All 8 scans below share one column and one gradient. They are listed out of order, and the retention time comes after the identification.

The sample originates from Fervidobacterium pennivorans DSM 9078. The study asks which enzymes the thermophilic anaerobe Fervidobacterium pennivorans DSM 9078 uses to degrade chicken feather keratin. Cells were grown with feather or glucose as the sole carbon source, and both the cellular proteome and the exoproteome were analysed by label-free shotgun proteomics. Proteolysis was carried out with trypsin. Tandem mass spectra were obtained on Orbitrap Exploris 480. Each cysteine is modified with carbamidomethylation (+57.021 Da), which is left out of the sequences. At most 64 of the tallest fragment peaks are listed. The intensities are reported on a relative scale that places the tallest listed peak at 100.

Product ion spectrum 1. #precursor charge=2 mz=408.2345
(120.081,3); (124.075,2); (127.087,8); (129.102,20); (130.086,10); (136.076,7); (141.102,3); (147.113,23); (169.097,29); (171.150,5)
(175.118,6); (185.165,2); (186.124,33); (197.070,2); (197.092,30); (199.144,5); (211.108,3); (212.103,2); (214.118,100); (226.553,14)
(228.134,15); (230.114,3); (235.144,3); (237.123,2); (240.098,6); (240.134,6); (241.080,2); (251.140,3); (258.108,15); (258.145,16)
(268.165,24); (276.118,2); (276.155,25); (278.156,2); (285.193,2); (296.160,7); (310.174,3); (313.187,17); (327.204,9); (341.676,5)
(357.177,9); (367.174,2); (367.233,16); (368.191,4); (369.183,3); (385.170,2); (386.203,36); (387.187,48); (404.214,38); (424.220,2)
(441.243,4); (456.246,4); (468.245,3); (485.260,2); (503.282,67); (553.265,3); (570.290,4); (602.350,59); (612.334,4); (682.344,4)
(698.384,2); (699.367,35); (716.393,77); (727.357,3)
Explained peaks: 147.113 y1 +K; 276.155 y2 +E; 404.214 y3 +Q; 503.282 y4 +V; 602.350 y5 +V; 716.393 y6 +N; 214.118 b2 +VN; 313.187 b3 +V; 129.102 y1-18; 130.086 y1-17; 258.145 y2-18; 386.203 y3-18; 387.187 y3-17; 698.384 y6-18; 699.367 y6-17; 197.092 b2-17; 296.160 b3-17; 186.124 a2; 285.193 a3; 171.150 internal-VV-28; 199.144 internal-VV; 228.134 internal-VQ; 230.114 internal-QE-28; 240.098 internal-QE-18; 258.108 internal-QE; 327.204 internal-VVQ; 357.177 internal-VQE; 441.243 internal-NVVQ; 456.246 internal-VVQE
Ranking:
  VNVVQEK: 0.99
RT (min): 17.6

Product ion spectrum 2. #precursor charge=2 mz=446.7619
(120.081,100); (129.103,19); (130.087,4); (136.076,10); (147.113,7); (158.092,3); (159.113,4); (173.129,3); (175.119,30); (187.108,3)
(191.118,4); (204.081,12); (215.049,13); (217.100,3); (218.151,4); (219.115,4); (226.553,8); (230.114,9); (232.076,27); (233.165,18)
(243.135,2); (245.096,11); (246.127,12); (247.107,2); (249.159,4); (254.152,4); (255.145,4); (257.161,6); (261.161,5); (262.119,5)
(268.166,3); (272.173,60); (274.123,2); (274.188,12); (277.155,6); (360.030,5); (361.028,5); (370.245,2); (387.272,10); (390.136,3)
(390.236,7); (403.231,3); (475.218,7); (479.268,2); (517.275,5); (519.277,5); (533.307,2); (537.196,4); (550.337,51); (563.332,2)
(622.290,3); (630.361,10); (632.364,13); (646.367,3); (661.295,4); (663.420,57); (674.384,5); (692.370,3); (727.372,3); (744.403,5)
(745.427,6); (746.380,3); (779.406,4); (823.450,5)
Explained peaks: 147.113 y1 +K; 218.151 y2 +A; 390.236 y4 +TA; 519.277 y5 +E; 632.364 y6 +I; 261.161 b2 +FL; 129.103 y1-18; 130.087 y1-17; 187.108 y4-17^2; 233.165 a2; 120.081 imm. F
Ranking:
  FLIETAAK: 0.98
Probably mixed in: FNLNEVR (2+, m/z 446.24): 175.119 y1; 262.119 b2; 274.188 y2; 403.231 y3; 517.275 y4; 630.361 y5; 744.403 y6
RT (min): 46.1

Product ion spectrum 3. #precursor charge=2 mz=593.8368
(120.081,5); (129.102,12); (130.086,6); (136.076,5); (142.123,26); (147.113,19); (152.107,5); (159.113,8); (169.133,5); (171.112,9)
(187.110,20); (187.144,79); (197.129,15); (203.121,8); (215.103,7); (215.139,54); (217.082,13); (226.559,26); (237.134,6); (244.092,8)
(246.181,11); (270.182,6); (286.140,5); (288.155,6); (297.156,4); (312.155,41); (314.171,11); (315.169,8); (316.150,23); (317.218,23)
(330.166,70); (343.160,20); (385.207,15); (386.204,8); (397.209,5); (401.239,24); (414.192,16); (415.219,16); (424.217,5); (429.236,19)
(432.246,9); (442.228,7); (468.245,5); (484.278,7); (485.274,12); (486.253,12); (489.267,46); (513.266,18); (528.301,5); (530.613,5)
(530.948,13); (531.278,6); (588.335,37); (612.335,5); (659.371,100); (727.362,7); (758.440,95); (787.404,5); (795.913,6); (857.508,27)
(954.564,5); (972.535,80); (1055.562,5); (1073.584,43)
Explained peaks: 147.113 y1 +K; 246.181 y2 +V; 317.218 y3 +A; 432.246 y4 +D; 489.267 y5 +G; 588.335 y6 +V; 659.371 y7 +A; 758.440 y8 +V; 857.508 y9 +V; 972.535 y10 +D; 1073.584 y11 +T; 215.139 b2 +IT; 330.166 b3 +D; 429.236 b4 +V; 528.301 b5 +V; 129.102 y1-18; 130.086 y1-17; 415.219 y4-17; 1055.562 y11-18; 197.129 b2-18; 312.155 b3-18; 187.144 a2; 401.239 a4; 171.112 internal-VA; 187.110 internal-DV-28; 215.103 internal-DV; 217.082 internal-TD; 244.092 internal-GDA; 270.182 internal-VVA; 286.140 internal-DAV; 314.171 internal-DVV; 316.150 internal-TDV; 343.160 internal-AVGD; 385.207 internal-DVVA
Ranking:
  ITDVVAVGDAVK: 0.99
RT (min): 50.9

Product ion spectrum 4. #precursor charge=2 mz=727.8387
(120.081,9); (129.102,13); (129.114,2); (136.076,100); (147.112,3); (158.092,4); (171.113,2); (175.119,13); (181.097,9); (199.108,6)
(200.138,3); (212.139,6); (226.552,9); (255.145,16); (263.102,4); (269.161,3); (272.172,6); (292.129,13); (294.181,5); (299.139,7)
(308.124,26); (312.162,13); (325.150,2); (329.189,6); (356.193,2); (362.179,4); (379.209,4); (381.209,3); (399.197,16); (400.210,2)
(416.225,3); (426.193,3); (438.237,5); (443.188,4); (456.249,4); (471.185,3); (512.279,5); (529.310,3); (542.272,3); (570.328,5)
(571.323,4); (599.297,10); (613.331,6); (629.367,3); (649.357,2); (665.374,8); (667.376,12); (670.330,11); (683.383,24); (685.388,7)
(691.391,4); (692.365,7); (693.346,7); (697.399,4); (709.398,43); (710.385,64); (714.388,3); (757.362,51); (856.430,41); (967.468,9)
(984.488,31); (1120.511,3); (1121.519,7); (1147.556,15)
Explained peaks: 175.119 y1 +R; 379.209 y3 +GF; 542.272 y4 +Y; 599.297 y5 +G; 670.330 y6 +A; 757.362 y7 +S; 856.430 y8 +V; 984.488 y9 +Q; 1147.556 y10 +Y; 308.124 b3 +SGY; 471.185 b4 +Y; 158.092 y1-17; 362.179 y3-17; 967.468 y9-17; 292.129 internal-YQ; 120.081 imm. F; 129.114 imm. R; 136.076 imm. Y
Ranking:
  SGYYQVSAGYGFR: 0.99
RT (min): 58.4

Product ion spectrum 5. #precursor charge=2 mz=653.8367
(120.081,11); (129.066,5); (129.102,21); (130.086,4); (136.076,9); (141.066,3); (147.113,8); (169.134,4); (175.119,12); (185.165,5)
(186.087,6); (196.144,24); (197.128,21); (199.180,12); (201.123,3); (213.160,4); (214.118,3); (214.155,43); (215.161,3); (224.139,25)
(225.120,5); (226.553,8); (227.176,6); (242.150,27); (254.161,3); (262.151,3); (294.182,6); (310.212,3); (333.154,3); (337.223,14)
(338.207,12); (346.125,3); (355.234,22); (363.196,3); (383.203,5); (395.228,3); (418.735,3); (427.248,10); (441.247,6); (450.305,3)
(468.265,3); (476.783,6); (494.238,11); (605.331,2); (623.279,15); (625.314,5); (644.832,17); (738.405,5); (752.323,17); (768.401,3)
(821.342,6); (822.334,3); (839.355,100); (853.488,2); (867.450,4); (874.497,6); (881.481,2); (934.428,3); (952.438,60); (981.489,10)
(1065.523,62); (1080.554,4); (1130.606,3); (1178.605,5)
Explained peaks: 175.119 y1 +R; 262.151 y2 +S; 363.196 y3 +T; 494.238 y4 +M; 623.279 y5 +E; 752.323 y6 +E; 839.355 y7 +S; 952.438 y8 +I; 1065.523 y9 +L; 1178.605 y10 +L; 242.150 b2 +QL; 355.234 b3 +L; 821.342 y7-18; 822.334 y7-17; 934.428 y8-18; 224.139 b2-18; 225.120 b2-17; 337.223 b3-18; 338.207 b3-17; 450.305 b4-18; 214.155 a2; 644.832 parent-18^2; 199.180 internal-LL-28; 201.123 internal-IS; 227.176 internal-LL; 346.125 internal-SEE
Ranking:
  QLLISEEMTSR: 0.99
Probably mixed in: RPEKEQLVNELTETFK (3+, m/z 654.35): 147.113 y1; 254.161 b2; 294.182 y2; 383.203 b3; 395.228 y3; 625.314 y5; 738.405 y6; 768.401 b6; 867.450 y7; 881.481 b7; 981.489 y8; 1080.554 y9
RT (min): 58.8

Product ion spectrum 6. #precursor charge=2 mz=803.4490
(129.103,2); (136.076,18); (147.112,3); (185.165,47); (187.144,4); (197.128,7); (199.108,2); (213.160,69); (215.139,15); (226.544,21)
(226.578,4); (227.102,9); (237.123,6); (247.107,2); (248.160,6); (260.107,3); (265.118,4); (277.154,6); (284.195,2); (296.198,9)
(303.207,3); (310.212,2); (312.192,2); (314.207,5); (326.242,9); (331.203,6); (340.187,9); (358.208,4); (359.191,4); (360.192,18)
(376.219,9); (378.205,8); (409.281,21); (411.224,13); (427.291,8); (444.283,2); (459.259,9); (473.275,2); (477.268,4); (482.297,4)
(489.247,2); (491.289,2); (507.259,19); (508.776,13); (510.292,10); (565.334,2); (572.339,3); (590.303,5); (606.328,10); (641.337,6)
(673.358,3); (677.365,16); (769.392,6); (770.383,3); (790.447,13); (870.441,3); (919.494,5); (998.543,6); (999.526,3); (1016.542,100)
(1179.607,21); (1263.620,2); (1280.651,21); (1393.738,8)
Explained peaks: 147.112 y1 +K; 248.160 y2 +T; 376.219 y3 +Q; 507.259 y4 +M; 606.328 y5 +V; 677.365 y6 +A; 790.447 y7 +I; 919.494 y8 +E; 1016.542 y9 +P; 508.776 y9^2; 1179.607 y10 +Y; 590.303 y10^2; 1280.651 y11 +T; 1393.738 y12 +I; 213.160 b2 +LV; 326.242 b3 +I; 427.291 b4 +T; 129.103 y1-18; 358.208 y3-18; 359.191 y3-17; 489.247 y4-18; 1263.620 y11-17; 409.281 b4-18; 572.339 b5-18; 185.165 a2; 187.144 internal-IT-28; 197.128 internal-IT-18; 199.108 internal-PE-28; 215.139 internal-IT; 227.102 internal-PE; 237.123 internal-TY-28; 247.107 internal-TY-18; 260.107 internal-MQ; 265.118 internal-TY; 284.195 internal-IAV; 296.198 internal-VIT-18; 314.207 internal-VIT; 340.187 internal-PEI; 360.192 internal-ITY-18; 378.205 internal-ITY; 411.224 internal-PEIA; 477.268 internal-VITY; 510.292 internal-PEIAV; 641.337 internal-PEIAVM; 136.076 imm. Y
Ranking:
  LVITYPEIAVMQTK: 0.99
RT (min): 83.9

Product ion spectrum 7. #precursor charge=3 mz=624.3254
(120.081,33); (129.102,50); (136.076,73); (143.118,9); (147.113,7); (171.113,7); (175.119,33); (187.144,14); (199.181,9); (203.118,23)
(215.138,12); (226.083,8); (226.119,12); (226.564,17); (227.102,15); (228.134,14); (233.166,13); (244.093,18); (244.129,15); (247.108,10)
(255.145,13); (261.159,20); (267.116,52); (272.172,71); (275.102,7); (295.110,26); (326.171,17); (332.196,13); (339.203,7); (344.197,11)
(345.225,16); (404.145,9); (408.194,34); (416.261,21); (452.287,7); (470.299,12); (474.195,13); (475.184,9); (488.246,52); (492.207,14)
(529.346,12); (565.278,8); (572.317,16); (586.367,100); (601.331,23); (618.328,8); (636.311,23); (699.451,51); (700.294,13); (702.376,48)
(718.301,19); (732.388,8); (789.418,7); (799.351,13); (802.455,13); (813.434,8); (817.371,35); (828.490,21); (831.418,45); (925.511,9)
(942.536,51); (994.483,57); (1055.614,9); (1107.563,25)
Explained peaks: 175.119 y1 +R; 272.172 y2 +P; 488.246 y4 +SE; 601.331 y5 +I; 702.376 y6 +T; 831.418 y7 +E; 994.483 y8 +Y; 1107.563 y9 +L; 618.328 y10^2 +K; 732.388 y12^2 +LD; 295.110 b2 +M[Oxidation]F; 408.194 b3 +I; 636.311 b5 +LD; 255.145 y2-17; 344.197 b3-64; 267.116 a2; 187.144 internal-TI-28; 215.138 internal-TI; 227.102 internal-EP; 233.166 internal-FI-28; 244.129 internal-DK; 261.159 internal-FI; 470.299 internal-ILDK; 120.081 imm. F; 136.076 imm. Y
Ranking:
  M[Oxidation]FILDKLYETISEPR: 0.99
RT (min): 89.7

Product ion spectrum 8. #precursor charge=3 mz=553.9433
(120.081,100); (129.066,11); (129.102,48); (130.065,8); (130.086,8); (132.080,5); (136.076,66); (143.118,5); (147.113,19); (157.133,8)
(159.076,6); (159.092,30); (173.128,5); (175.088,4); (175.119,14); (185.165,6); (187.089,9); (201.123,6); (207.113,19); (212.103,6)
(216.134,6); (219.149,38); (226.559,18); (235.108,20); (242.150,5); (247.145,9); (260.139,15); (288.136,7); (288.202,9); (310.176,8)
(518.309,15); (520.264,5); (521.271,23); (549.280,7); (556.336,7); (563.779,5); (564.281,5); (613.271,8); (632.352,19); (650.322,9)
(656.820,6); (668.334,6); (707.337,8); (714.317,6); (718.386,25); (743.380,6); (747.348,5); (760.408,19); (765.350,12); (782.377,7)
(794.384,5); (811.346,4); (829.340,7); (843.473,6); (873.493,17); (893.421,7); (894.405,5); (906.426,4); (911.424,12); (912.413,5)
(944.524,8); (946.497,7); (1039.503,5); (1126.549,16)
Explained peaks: 147.113 y1 +K; 310.176 y2 +Y; 521.271 y4 +PN; 668.334 y5 +F; 782.377 y6 +N; 911.424 y7 +E; 520.264 y8^2 +K; 1126.549 y9 +S; 563.779 y9^2; 656.820 y10^2 +W; 707.337 y11^2 +T; 247.145 b2 +VF; 129.102 y1-18; 130.086 y1-17; 765.350 y6-17; 893.421 y7-18; 894.405 y7-17; 219.149 a2; 212.103 internal-PN; 216.134 internal-SK; 260.139 internal-TW-28; 288.136 internal-TW; 120.081 imm. F; 136.076 imm. Y; 159.092 imm. W; 564.281 y9^2 13C
Ranking:
  VFTWSKENFPNYK: 0.99
RT (min): 59.5